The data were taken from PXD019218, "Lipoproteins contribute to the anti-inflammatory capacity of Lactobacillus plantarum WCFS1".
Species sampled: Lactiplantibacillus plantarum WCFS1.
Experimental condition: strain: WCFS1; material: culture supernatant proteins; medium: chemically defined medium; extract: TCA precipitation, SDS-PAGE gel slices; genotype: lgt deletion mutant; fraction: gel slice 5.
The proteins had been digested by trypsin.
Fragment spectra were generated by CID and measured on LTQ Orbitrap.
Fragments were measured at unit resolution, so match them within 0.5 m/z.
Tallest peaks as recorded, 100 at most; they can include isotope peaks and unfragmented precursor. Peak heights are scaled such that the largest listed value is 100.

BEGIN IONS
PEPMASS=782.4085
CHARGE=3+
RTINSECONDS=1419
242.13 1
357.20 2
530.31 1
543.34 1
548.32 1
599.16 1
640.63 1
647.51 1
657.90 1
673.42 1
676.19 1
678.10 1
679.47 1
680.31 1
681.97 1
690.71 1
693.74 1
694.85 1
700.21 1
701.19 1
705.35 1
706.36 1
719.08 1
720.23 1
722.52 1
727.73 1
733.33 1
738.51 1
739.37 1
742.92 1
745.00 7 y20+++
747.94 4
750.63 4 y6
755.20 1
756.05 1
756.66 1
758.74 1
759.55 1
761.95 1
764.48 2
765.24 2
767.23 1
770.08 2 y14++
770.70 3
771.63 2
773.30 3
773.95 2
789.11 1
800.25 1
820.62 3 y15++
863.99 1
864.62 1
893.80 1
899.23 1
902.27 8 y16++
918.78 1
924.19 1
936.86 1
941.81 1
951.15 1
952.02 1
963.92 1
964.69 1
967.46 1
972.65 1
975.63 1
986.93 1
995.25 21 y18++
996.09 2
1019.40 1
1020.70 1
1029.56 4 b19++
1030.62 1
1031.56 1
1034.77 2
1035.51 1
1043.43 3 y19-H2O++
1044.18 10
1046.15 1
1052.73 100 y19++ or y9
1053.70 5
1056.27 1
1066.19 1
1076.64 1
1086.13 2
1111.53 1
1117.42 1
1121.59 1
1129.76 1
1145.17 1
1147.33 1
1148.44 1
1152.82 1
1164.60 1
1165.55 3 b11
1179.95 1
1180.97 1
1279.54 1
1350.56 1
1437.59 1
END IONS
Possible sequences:
1. LKN(+0.98)GEYTTSAVKTSNGYEIIR [highly likely]
2. LKNGEYTTSAVKTSN(+0.98)GYEIIR [less likely]
Molecular formula: C102H165N27O36
Theoretical neutral mass: 2344.1911 Da
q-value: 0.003
Measured neutral mass: 2344.204 Da
Stretches of unproven order: K2-N3, G4-E5, T8-V11, K12-N15, G16-I19, I20-R21